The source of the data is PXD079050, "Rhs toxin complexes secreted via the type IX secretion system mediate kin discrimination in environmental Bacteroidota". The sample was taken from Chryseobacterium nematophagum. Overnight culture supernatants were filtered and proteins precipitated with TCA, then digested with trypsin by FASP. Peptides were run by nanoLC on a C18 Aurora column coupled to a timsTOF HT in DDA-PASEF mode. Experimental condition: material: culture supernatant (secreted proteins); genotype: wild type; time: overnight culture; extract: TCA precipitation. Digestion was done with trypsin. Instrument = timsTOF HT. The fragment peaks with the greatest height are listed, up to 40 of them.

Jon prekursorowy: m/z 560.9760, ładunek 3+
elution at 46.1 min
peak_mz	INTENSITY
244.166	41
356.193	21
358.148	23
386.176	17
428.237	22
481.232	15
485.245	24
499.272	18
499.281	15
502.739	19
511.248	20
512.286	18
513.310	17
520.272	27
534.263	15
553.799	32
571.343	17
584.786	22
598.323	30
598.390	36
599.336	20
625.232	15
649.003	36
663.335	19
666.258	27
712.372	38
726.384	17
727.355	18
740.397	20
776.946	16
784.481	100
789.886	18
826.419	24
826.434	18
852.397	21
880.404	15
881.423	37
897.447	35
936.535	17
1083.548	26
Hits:
- RDVNLNNAWQLIPK: 0.99
Elemental formula: C75H121N23O21; Precursor mass error: -2.7 ppm; Share of listed intensity explained: 36%; Cleavages seen: 7 of 13; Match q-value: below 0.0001; Source protein: DUF1735 domain-containing protein (D1632_04395, A0A3M7LEB5); Protein's organism: Chryseobacterium nematophagum; Neutral mass: 1679.906 Da
Fragment annotation:
- 244.166: y2
- 598.390: y5
- 784.481: y6
- 485.245: b4
- 598.323: b5
- 712.372: b6
- 826.419: b7
- 897.447: b8
- 1083.548: b9